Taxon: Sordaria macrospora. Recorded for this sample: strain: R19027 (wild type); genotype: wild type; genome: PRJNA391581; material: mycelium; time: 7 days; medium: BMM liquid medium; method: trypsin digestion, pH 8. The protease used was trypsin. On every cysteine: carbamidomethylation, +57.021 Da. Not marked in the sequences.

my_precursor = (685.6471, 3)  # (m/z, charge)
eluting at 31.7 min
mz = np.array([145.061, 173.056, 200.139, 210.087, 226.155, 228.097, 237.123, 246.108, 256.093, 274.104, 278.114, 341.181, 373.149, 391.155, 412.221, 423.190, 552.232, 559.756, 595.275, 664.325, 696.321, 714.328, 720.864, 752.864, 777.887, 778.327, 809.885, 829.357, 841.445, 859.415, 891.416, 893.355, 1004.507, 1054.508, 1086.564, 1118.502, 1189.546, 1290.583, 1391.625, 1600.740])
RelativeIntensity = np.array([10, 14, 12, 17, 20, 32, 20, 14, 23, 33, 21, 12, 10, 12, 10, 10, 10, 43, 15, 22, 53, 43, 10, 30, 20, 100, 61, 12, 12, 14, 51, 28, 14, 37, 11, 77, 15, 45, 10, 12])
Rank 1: DGTYNLTTAPKDPEEM(ox)EK
Assignment confidence: 0.99
Alternatives: n/a
Elemental formula: C86H135N21O35S
Calculated mass: 2053.9150 Da
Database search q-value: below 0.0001
From protein: Xaa-Pro aminopeptidase (SMACR_04549, A0A8S8ZHE1)
Residues: 474-491
Annotation:
m/z 145.061: a2
m/z 173.056: b2
m/z 226.155: PK internal
m/z 246.108: a3
m/z 256.093: b3-H2O
m/z 274.104: b3
m/z 278.114: YN internal
m/z 341.181: PKD internal
m/z 412.221: APKD internal
m/z 423.190: y3
m/z 552.232: y4
m/z 559.756: y9++
m/z 595.275: y10++
m/z 664.325: y12-CH4SO++
m/z 696.321: y12++
m/z 714.328: y6-CH4SO
m/z 720.864: y13-CH4SO++
m/z 752.864: y13++
m/z 777.887: y14-CH4SO++
m/z 778.327: y6
m/z 809.885: y14++
m/z 829.357: y7-CH4SO
m/z 859.415: y15-CH4SO++
m/z 891.416: y15++
m/z 893.355: y7
m/z 1054.508: y9-CH4SO
m/z 1118.502: y9
m/z 1189.546: y10
m/z 1290.583: y11
m/z 1391.625: y12
m/z 1600.740: y14-H2O